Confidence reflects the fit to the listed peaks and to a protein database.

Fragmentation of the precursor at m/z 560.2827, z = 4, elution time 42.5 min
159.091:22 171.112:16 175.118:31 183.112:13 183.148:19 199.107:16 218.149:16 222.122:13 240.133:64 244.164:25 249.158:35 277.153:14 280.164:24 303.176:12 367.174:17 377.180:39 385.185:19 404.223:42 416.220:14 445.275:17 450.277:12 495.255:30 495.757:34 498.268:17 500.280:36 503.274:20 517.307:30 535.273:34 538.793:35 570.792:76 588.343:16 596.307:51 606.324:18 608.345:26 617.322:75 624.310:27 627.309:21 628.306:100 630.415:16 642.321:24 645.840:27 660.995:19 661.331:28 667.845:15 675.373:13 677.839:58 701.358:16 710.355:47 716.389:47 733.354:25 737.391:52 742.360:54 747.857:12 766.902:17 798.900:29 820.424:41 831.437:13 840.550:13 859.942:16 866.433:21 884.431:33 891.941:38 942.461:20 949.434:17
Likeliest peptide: EKPTWLEVDAGKM[Oxidation]EGTFKR
Match confidence: confident, 99%
Elemental formula: C99H156N26O31S | Theoretical neutral mass: 2237.1151 Da | Mass error: -6.0 ppm | Explained intensity: 60% | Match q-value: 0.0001
Peaks accounted for: 628.31 (y11(2+)) | 570.79 (y10(2+)) | 240.13 (b2-H2O) | 677.84 (y12(2+)) | 742.36 (y13(2+)) | 737.39 (y6) | 596.31 (y11-CH4SO(2+)) | 820.42 (y7-CH4SO) | 891.94 (y15(2+)) | 538.79 (y10-CH4SO(2+)) | 535.27 (y9(2+)) | 884.43 (y7) | 175.12 (y1) | 798.90 (y14(2+)) | 661.33 (y17(3+)+i) | 624.31 (b5-H2O) | 645.84 (y12-CH4SO(2+)) | 608.35 (y5) | 733.35 (y13-H2O(2+)) | 642.32 (b5) | 159.09 (imm. W) | 866.43 (b7-H2O) | 627.31 (internal PTWLE) | 942.46 (y16(2+)) | 503.27 (y9-CH4SO(2+)) | 385.19 (internal PTW) | 661.00 (y17(3+)) | 766.90 (y14-CH4SO(2+)) | 367.17 (internal PTW-H2O) | 498.27 (internal PTWL) | 171.11 (internal PT-CO) | 859.94 (y15-CH4SO(2+)) | 199.11 (internal PT) | 450.28 (y3)

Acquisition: The digest was prepared with trypsin. Instrument and fragmentation method: Orbitrap Fusion Lumos, HCD.